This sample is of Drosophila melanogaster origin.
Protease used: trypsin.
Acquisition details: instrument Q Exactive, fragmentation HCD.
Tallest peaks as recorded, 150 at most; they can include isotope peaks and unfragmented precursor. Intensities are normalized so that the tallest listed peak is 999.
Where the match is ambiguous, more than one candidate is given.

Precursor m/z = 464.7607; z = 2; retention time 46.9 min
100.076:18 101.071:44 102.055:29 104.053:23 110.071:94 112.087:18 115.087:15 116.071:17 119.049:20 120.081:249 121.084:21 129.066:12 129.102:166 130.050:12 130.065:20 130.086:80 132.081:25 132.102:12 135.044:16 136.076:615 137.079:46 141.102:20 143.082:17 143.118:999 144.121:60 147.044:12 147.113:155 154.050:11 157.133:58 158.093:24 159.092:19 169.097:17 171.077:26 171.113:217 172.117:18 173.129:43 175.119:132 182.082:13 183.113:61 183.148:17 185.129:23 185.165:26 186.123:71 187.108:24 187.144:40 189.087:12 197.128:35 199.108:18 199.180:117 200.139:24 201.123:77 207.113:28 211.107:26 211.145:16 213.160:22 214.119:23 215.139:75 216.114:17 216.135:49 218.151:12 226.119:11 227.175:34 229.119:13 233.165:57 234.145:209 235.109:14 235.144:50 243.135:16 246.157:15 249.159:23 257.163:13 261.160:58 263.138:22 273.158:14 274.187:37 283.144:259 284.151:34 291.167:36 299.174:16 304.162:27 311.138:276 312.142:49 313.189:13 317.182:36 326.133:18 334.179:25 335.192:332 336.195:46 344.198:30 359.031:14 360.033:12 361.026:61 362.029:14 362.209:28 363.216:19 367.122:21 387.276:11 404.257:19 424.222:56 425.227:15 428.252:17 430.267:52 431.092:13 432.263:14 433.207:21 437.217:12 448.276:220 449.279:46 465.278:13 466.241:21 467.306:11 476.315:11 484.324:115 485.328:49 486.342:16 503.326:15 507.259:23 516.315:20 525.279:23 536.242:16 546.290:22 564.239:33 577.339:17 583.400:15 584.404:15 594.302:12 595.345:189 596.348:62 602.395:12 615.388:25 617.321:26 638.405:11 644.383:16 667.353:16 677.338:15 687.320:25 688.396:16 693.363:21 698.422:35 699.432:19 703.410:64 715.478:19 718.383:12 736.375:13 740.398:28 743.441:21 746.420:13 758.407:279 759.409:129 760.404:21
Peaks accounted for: 120.081 (immonium F) | 121.084 (immonium F isotope) | 129.102 (y1-H2O) | 130.086 (y1-NH3) | 136.076 (immonium Y) | 137.079 (immonium Y isotope) | 143.118 (a2) | 144.121 (a2 isotope) | 147.113 (y1) | 171.077 (internal-TS-H2O) | 171.113 (b2) | 172.117 (b2 isotope) | 187.144 (internal-LT-CO) | 189.087 (internal-TS) | 197.128 (internal-LT-H2O) | 215.139 (internal-LT) | 216.135 (y2-H2O) | 233.165 (internal-FL-CO) | 234.145 (y2) | 235.144 (internal-VY-CO) | 261.160 (internal-FL) | 263.138 (internal-VY) | 283.144 (internal-YF-CO) | 311.138 (internal-YF) | 312.142 (internal-YF isotope) | 317.182 (y3-H2O) | 334.179 (b3) | 335.192 (y3) | 336.195 (y3 isotope) | 344.198 (internal-FLT-H2O) | 362.209 (internal-FLT) | 424.222 (internal-YFL) | 425.227 (internal-YFL isotope) | 430.267 (y4-H2O) | 448.276 (y4) | 449.279 (y4 isotope) | 577.339 (y5-H2O) | 595.345 (y5) | 596.348 (y5 isotope) | 740.398 (y6-H2O) | 758.407 (y6) | 759.409 (y6 isotope)
Candidate: AVYFLTSK (prob. 0.99)
Modifications: none
Molecular formula: C45H69N9O12
Cleavages seen: 6 of 7
Species: Drosophila melanogaster
Termini: one end was not made by the enzyme